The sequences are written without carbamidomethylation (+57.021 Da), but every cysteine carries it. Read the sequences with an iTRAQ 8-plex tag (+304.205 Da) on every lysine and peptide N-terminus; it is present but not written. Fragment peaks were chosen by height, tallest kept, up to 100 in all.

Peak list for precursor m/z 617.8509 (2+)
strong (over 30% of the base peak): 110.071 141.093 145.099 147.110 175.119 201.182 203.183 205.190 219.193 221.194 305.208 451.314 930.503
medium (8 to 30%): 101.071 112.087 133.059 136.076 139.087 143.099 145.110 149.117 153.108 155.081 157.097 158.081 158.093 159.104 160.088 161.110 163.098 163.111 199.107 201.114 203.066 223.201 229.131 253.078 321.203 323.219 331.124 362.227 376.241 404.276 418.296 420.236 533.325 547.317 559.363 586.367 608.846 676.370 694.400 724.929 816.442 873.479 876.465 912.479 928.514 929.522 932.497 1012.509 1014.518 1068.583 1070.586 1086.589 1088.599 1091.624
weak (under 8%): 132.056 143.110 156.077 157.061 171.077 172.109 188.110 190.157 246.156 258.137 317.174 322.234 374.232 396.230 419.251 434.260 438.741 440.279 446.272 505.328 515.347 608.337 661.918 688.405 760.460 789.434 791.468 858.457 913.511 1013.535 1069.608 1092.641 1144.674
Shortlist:
1. GGQEISLAR	high
PTMs: only the fixed ones; Error: -9.0 ppm; Bond coverage: 8 of 8; Source protein: Metalloendopeptidase (C7M84_016044, A0A423SP21); Residues: 4-12; Precursor neutral mass: 1233.687 Da
Interpreted peaks: 101.071 = Q immonium | 112.087 = R-NH3 immonium | 158.093 = y1-NH3+ | 175.119 = y1+ | 229.131 = y2-NH3+ | 246.156 = y2+ | 362.227 = b1+ | 419.251 = b2+ | 446.272 = y4+ | 547.317 = b3+ | 559.363 = y5+ | 608.846 = precursor-H2O++ | 688.405 = y6+ | 789.434 = b5+ | 816.442 = y7+ | 858.457 = b6-H2O+ | 873.479 = y8+ | 876.465 = b6+

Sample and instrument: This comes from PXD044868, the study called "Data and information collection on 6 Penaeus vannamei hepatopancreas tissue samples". Sample species: Penaeus vannamei. Cleaved with trypsin. Source instrument: Q Exactive HF.